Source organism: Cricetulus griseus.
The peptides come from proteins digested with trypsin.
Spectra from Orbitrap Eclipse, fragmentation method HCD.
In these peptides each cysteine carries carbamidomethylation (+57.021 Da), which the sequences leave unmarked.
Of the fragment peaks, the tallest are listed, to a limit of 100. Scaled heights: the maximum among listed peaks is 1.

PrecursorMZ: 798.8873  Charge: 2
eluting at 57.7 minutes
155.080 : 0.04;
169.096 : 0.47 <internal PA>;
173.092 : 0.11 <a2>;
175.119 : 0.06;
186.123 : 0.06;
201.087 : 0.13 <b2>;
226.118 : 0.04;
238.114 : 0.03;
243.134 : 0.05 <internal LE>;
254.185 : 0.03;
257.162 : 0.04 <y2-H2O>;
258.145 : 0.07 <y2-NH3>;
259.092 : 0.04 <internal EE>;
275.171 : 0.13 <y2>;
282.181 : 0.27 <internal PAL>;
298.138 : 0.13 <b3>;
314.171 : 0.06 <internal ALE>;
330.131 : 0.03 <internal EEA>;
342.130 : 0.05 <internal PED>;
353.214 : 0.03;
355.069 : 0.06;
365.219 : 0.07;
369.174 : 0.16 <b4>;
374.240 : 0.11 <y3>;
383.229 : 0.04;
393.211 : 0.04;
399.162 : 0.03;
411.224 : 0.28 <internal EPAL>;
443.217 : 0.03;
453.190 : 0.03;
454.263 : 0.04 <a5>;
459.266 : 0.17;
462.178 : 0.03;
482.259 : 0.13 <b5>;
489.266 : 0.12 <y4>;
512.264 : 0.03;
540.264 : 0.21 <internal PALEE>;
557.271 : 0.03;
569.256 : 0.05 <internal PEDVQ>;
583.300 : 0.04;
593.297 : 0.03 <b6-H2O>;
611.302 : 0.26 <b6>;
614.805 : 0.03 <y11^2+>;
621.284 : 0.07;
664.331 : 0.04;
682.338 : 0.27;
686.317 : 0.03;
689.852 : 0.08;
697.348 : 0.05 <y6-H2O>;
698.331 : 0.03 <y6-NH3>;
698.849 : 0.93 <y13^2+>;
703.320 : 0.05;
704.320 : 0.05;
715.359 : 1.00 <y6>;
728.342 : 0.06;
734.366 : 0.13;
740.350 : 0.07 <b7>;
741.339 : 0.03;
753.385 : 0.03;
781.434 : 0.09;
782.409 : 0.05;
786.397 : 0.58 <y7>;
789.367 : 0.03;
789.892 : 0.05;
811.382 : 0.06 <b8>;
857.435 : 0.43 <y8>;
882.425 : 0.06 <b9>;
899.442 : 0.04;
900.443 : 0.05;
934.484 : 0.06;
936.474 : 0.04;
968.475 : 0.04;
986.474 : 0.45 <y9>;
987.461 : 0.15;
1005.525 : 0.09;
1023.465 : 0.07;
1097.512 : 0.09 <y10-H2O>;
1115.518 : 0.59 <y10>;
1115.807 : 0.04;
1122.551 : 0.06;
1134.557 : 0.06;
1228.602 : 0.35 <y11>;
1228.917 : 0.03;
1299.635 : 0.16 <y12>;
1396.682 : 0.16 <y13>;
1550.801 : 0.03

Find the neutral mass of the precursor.
1595.760 Da, obtained as 2 × (m/z − 1.00728).

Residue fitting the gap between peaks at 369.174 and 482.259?
For a gap of 113.085, the match is leucine or isoleucine (L/I), with residue mass 113.084.

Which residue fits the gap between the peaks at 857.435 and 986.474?
That is a gap of 129.039, so it matches glutamate (E) (residue mass 129.043).

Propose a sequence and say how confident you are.
AEPALEEAAPEDVQK
Confidence in the match: near certain, 99%